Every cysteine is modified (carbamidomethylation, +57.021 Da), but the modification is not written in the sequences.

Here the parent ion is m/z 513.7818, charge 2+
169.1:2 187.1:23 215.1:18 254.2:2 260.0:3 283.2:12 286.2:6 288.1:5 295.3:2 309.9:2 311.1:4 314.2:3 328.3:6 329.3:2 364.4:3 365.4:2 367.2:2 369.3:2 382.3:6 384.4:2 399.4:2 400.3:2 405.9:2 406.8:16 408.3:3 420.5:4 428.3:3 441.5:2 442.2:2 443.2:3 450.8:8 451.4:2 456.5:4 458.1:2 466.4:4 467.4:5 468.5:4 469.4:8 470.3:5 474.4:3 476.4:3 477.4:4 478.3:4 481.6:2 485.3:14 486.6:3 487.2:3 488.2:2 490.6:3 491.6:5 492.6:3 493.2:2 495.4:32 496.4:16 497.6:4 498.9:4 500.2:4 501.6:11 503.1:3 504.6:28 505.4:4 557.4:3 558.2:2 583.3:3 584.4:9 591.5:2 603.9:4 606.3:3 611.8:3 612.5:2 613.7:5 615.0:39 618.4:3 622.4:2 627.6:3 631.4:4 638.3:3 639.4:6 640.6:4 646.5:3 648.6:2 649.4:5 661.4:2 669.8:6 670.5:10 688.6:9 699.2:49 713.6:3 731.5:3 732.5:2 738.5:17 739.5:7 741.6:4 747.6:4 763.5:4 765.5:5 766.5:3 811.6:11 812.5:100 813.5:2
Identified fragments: 187.1 (a2), 215.1 (b2), 328.3 (b3), 369.3 (y3), 406.8 (y7++), 443.2 (b4), 504.6 (prec-H2O++), 557.4 (b5), 584.4 (y5), 699.2 (y6), 812.5 (y7), 813.5 (y7 isotope)
Putative peptide: DVLDNTTLK[+8.0142]
Match confidence: 0.99
PTMs: a heavy SILAC label on K9
Theoretical neutral mass: 1025.5484 Da
Protein match: Uncharacterized protein (NWMN_1528, A0A0H3K8V5)
Observed mass: 1025.549 Da

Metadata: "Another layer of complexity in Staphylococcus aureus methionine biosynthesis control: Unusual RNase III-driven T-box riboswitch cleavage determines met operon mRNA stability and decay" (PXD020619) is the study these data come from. Species of origin: Staphylococcus aureus subsp. aureus str. Newman. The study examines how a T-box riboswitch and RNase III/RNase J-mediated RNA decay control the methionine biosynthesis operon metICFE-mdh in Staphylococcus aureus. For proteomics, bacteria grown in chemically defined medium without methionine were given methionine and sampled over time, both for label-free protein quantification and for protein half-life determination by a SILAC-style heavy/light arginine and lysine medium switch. Proteolysis: trypsin. The method of fragmentation was CID. Expect fragment mass errors of up to 0.5 m/z.